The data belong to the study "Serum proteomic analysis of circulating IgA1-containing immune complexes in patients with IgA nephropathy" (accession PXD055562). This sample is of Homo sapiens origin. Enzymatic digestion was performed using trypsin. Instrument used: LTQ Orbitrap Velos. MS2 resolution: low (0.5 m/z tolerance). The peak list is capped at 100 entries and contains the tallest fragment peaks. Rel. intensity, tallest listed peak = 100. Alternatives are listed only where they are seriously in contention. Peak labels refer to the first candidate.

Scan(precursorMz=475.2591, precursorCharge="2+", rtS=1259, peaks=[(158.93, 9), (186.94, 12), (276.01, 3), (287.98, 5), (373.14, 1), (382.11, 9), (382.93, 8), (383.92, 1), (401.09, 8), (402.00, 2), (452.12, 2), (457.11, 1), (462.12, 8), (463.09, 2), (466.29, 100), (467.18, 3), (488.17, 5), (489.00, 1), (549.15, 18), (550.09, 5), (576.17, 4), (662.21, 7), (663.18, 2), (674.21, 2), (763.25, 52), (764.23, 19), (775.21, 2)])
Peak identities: 276.01 [y2 +TR] | 462.12 [y3 +W] | 549.15 [y4 +S] | 662.21 [y5 +I] | 763.25 [y6 +T] | 382.11 [y6 2+] | 186.94 [b2 +SV] | 287.98 [b3 +T] | 401.09 [b4 +I] | 488.17 [b5 +S] | 674.21 [b6 +W] | 775.21 [b7 +T] | 466.29 [prec-H2O 2+] | 402.00 [b4 iso1] | 463.09 [y3 iso1] | 489.00 [b5 iso1] | 550.09 [y4 iso1] | 663.18 [y5 iso1] | 764.23 [y6 iso1]
Best hit: SVTISWTR - very strong
Molecular formula: C42H68N12O13
Monoisotopic mass: 948.5029 Da
Matched intensity: 90%
Bonds covered: 6 of 7
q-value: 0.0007
Observed mass: 948.504 Da